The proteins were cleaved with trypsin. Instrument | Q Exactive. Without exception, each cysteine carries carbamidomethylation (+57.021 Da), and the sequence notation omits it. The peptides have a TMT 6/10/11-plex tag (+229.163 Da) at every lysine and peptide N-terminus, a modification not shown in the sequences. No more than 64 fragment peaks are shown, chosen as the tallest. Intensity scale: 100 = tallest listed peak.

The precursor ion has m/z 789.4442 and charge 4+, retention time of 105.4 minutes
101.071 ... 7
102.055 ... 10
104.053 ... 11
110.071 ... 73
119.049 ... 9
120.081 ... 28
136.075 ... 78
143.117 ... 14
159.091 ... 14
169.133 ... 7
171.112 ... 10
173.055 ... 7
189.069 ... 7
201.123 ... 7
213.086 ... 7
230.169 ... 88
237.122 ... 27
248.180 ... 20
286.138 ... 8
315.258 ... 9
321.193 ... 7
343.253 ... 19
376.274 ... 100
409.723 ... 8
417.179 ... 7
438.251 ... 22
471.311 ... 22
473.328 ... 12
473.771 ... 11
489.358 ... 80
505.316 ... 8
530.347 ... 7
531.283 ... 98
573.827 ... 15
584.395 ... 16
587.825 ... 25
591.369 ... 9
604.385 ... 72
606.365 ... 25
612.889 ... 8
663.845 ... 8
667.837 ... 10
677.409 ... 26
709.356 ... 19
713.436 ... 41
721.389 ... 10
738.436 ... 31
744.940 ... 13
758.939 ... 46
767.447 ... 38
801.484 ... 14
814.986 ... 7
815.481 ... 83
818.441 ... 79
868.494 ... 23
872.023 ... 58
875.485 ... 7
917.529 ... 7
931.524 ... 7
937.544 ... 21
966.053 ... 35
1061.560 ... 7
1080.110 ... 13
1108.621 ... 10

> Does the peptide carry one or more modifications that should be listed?
No.

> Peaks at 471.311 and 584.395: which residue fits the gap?
The gap equals 113.084 and corresponds to leucine or isoleucine (L/I), which has a residue mass of 113.084.

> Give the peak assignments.
| m/z | ion |
|---|---|
| 376.274 | y1 +K |
| 489.358 | y2 +L |
| 604.385 | y3 +D |
| 767.447 | y4 +Y |
| 868.494 | y5 +T |
| 343.253 | b1 +L |
| 471.311 | b2 +Q |
| 584.395 | b3 +L |
| 713.436 | b4 +E |
| 612.889 | b7++ +PGK |
| 677.409 | b8++ +E |
| 758.939 | b9++ +Y |
| 815.481 | b10++ +L |
| 872.023 | b11++ +I |
| 937.544 | b12++ +M |
| 966.053 | b13++ +G |
| 1080.110 | b15++ +LD |
| 1108.621 | b16++ +G |
| 315.258 | a1 |
| 143.117 | int(GL-CO) |
| 171.112 | int(GL) |
| 173.055 | int(DG) |
| 189.069 | int(MG) |
| 286.138 | int(GLD) |
| 417.179 | int(MGLD) |
| 917.529 | int(PGKEYL) |
| 101.071 | imm(Q) |
| 102.055 | imm(E) |
| 104.053 | imm(M) |
| 136.075 | imm(Y) |
| 230.169 | cleaved tag |

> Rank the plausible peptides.
LQLEPGKEYLIMGLDGATYDLK [highly likely]

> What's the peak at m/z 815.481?
The ion at m/z 815.481 is b10++, corresponding to the first 10 residues (LQLEPGKEYL), charge 2+.